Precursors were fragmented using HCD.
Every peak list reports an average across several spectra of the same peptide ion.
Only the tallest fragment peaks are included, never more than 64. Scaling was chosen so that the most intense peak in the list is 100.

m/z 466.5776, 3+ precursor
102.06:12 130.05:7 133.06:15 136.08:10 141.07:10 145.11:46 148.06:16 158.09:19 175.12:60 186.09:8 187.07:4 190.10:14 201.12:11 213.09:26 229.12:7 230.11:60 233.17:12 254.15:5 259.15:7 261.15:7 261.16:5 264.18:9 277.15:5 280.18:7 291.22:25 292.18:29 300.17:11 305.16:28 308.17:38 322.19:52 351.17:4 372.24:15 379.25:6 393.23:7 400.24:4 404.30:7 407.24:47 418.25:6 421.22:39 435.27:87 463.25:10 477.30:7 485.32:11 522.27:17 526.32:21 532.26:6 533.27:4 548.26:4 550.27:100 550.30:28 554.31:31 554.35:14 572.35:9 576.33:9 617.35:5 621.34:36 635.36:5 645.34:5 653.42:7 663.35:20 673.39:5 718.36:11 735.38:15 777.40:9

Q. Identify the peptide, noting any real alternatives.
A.
1. (+144.10)-FEELNADLFR [secure]

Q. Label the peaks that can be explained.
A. 550.27 [b3], 435.27 [y3], 175.12 [y1], 322.19 [y2], 145.11 [intact tag], 421.22 [b2], 621.34 [y5], 292.18 [b1], 305.16 [y2-17], 550.30 [y4], 663.35 [b4], 158.09 [y1-17], 522.27 [a3], 735.38 [y6], 102.06 [imm. E], 233.17 [int LF-28], 718.36 [y6-17], 201.12 [int DL-28], 777.40 [b5], 264.18 [a1], 186.09 [int NA], 393.23 [a2], 229.12 [int DL], 532.26 [b3-18], 418.25 [y3-17], 261.16 [int LF], 645.34 [b4-18], 635.36 [a4], 187.07 [int AD], 533.27 [y4-17]

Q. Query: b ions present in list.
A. b1, b2, b3, b4 and b5.

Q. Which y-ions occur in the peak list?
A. y1, y2, y3, y4, y5 and y6.

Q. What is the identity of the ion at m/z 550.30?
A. m/z 550.30 corresponds to y4, i.e. the last 4 residues (DLFR), charge 1+.